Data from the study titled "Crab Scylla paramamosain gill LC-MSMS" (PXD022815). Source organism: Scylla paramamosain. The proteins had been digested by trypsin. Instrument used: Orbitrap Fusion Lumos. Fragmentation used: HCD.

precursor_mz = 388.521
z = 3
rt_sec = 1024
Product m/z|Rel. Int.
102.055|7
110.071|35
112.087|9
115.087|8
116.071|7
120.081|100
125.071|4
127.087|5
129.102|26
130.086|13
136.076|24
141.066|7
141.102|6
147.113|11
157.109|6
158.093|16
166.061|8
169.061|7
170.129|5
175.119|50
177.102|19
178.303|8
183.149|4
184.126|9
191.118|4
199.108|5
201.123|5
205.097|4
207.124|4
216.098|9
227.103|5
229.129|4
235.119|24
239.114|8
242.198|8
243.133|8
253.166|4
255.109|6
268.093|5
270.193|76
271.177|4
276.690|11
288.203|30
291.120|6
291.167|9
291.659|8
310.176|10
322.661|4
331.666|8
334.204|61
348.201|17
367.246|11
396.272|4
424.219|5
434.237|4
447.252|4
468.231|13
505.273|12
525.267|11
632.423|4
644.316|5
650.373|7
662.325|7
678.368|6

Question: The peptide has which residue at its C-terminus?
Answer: Lysine [K].

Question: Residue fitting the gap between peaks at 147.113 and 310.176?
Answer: Observed 163.063, residue mass 163.063, matched to tyrosine (Y).

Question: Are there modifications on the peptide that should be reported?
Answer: The answer is no.

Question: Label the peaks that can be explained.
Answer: 147.113 (y_1), 310.176 (y_2), 424.219 (y_3), 525.267 (y_4), 662.325 (y_5), 331.666 (y_5²⁺), 129.102 (y_1-H2O), 130.086 (y_1-NH3), 644.316 (y_5-H2O), 322.661 (y_5-H2O²⁺), 169.061 (b_2-H2O), 102.055 (a_1), 110.071 (H immonium), 120.081 (F immonium), 136.076 (Y immonium)

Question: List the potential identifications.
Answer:
#1 EGFAPHTNYK	0.99

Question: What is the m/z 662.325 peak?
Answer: m/z 662.325 is assigned as y_5, that is, the last 5 residues (HTNYK), charge 1+.